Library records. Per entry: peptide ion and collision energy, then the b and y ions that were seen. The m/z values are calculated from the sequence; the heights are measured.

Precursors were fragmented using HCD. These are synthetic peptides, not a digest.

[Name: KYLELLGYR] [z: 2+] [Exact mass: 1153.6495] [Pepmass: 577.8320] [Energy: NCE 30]
175.119/14% = y1
292.166/19% = b2
338.182/4% = y2
395.204/26% = y3
405.250/10% = b3
508.288/28% = y4
534.292/6% = b4
621.372/33% = y5
647.376/6% = b5
750.414/48% = y6
760.460/5% = b6
817.482/1% = b7
863.499/100% = y7
980.545/2% = b8
1026.562/75% = y8
END

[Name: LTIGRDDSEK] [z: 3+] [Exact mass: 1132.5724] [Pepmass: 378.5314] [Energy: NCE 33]
147.113/100% = y1
215.139/29% = b2
276.155/10% = y2
363.187/40% = y3
403.686/42% = y7^2+
460.228/83% = y8^2+
478.214/12% = y4
510.751/73% = y9^2+
593.241/7% = y5
749.342/2% = y6
806.364/61% = y7
919.448/5% = y8
END

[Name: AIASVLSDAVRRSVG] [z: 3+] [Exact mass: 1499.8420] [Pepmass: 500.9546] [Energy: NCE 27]
185.128/12% = b2
256.166/2% = b3
343.198/1% = b4
372.727/3% = y7^2+
430.241/1% = y8^2+
442.266/1% = b5
473.757/2% = y9^2+
530.299/9% = y10^2+
579.833/7% = y11^2+
623.349/23% = y12^2+
658.868/100% = y13^2+
715.410/1% = y14^2+
END

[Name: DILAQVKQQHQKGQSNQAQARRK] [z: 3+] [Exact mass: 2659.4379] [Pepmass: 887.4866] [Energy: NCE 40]
147.113/2% = y1
229.118/100% = b2
303.214/7% = y2
342.202/54% = b3
413.239/18% = b4
541.298/4% = b5
622.334/13% = y11^2+
686.382/12% = y12^2+
729.448/2% = y6
750.411/11% = y13^2+
818.941/27% = y14^2+
882.970/21% = y15^2+
946.999/32% = y16^2+
1011.047/26% = y17^2+
1060.581/26% = y18^2+
1124.610/12% = y19^2+
1160.129/16% = y20^2+
1216.671/6% = y21^2+
1243.661/4% = y11
END

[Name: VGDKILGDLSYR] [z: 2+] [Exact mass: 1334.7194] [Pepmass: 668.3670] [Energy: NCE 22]
175.119/5% = y1
400.219/47% = b4
425.214/5% = y3
513.303/70% = b5
532.809/27% = y9^2+
538.298/54% = y4
590.322/18% = y10^2+
618.833/16% = y11^2+
626.387/61% = b6
653.325/8% = y5
683.409/6% = b7
710.347/85% = y6
798.436/78% = b8
823.431/100% = y7
936.515/63% = y8
END

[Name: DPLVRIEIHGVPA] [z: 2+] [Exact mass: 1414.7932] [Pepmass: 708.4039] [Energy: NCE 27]
187.108/71% = y2
286.176/2% = y3
326.171/1% = b3
343.198/1% = y4
480.257/3% = y5
537.309/17% = b9^2+
565.819/98% = b10^2+
593.341/2% = y6
615.354/100% = b11^2+
650.890/31% = y12^2+
663.880/3% = b12^2+
823.467/5% = b7
936.551/8% = b8
991.568/1% = y9
1073.610/4% = b9
1130.632/3% = b10
1229.700/29% = b11
END

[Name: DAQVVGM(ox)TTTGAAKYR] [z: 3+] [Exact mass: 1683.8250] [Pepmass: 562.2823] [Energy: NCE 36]
175.119/20% = y1
187.071/68% = b2
269.161/1% = y4^2+
304.679/2% = y5^2+
315.130/98% = b3
333.190/8% = y6^2+
338.182/22% = y2
383.714/9% = y7^2+
414.198/24% = b4
434.238/13% = y8^2+
466.277/16% = y3
484.762/22% = y9^2+
513.267/2% = b5
537.314/26% = y4
558.279/20% = y10^2+
570.288/3% = b6
586.790/52% = y11^2+
608.352/20% = y5
636.324/35% = y12^2+
665.373/95% = y6
685.858/7% = y13^2+
766.421/100% = y7
867.468/76% = y8
968.516/73% = y9
1115.551/3% = y10
1172.573/14% = y11
1271.641/3% = y12
END

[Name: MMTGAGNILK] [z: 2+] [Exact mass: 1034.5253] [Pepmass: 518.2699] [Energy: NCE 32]
147.113/11% = y1
260.197/11% = y2
263.088/31% = b2
308.195/1% = y6^2+
336.706/1% = y7^2+
364.136/7% = b3
373.281/5% = y3
387.229/3% = y8^2+
421.157/1% = b4
452.750/1% = y9^2+
487.324/3% = y4
492.194/1% = b5
544.345/15% = y5
615.382/12% = y6
663.259/1% = b7
672.404/42% = y7
773.452/100% = y8
776.343/1% = b8
904.492/19% = y9
END

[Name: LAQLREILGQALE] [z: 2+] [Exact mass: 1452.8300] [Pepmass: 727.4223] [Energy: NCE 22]
148.060/8% = y1
185.128/7% = b2
261.145/24% = y2
313.187/2% = b3
332.182/15% = y3
460.240/3% = y4
469.295/1% = b8^2+
497.806/1% = b9^2+
517.262/20% = y5
561.835/29% = b10^2+
582.372/2% = b5
597.354/100% = b11^2+
630.346/12% = y6
635.362/3% = y11^2+
653.896/28% = b12^2+
711.415/2% = b6
824.499/19% = b7
872.472/1% = y8
937.583/40% = b8
994.604/5% = b9
1028.573/1% = y9
1122.663/20% = b10
1141.658/3% = y10
1193.700/24% = b11
1306.784/2% = b12
END

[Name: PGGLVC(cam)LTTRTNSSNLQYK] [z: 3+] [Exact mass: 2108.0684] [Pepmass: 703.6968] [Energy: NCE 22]
147.113/9% = y1
155.081/14% = b2
212.103/19% = b3
310.176/12% = y2
325.187/39% = b4
424.255/27% = b5
656.336/15% = y11^2+
679.348/14% = b13^2+
706.860/23% = y12^2+
763.402/15% = y13^2+
779.886/11% = b15^2+
836.428/8% = b16^2+
843.417/100% = y14^2+
892.952/82% = y15^2+
900.457/19% = b17^2+
978.004/50% = y17^2+
981.989/11% = b18^2+
1006.515/70% = y18^2+
END

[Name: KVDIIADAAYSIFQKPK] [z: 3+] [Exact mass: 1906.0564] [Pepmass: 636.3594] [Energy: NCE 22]
147.113/2% = y1
228.171/16% = b2
244.166/27% = y2
324.197/7% = y5^2+
343.198/11% = b3
372.261/12% = y3
378.219/5% = b7^2+
380.739/11% = y6^2+
413.737/13% = b8^2+
424.255/23% = y7^2+
449.256/16% = b9^2+
456.282/12% = b4
500.319/15% = y4
505.787/28% = y8^2+
530.787/8% = b10^2+
541.306/10% = y9^2+
569.366/8% = b5
574.303/16% = b11^2+
576.824/24% = y10^2+
634.338/5% = y11^2+
640.403/2% = b6
647.388/74% = y5
669.856/13% = y12^2+
726.398/25% = y13^2+
755.430/16% = b7
760.472/26% = y6
768.409/3% = b14^2+
782.940/26% = y14^2+
832.456/5% = b15^2+
840.454/100% = y15^2+
847.504/42% = y7
889.988/100% = y16^2+
897.504/48% = b9
1010.567/16% = y8
1060.567/10% = b10
1081.604/2% = y9
1147.599/12% = b11
1260.683/5% = b12
END